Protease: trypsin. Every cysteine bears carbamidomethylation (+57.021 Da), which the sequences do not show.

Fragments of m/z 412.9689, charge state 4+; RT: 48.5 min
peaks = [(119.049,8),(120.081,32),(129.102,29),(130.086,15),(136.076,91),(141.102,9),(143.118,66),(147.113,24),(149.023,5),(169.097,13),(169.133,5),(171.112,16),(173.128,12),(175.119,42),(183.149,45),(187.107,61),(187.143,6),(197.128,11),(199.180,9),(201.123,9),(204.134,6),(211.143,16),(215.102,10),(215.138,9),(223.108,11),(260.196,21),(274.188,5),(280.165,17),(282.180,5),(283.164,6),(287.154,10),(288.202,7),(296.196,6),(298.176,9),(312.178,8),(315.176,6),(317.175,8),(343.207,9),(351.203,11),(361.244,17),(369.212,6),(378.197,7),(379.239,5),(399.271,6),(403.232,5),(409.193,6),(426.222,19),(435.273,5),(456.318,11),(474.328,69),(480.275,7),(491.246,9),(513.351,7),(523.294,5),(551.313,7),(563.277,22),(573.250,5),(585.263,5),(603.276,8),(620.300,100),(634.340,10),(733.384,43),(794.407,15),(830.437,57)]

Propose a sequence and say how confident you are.
1. APLSVTSYPIGHNHR, near certain, 99%

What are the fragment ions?
620.300 y5+ | 136.076 imm(Y) | 830.437 y7+ | 733.384 y6+ | 175.119 y1+ | 563.277 y4+ | 426.222 y3+ | 280.165 internal-PLS-H2O | 169.097 b2+ | 351.203 b4-H2O+ | 298.176 internal-PLS | 141.102 a2+ | 312.178 y2+ | 603.276 y5-NH3+ | 551.313 b6-H2O+ | 369.212 b4+ | 409.193 y3-NH3+ | 282.180 b3+

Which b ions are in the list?
b2, b3 and b4.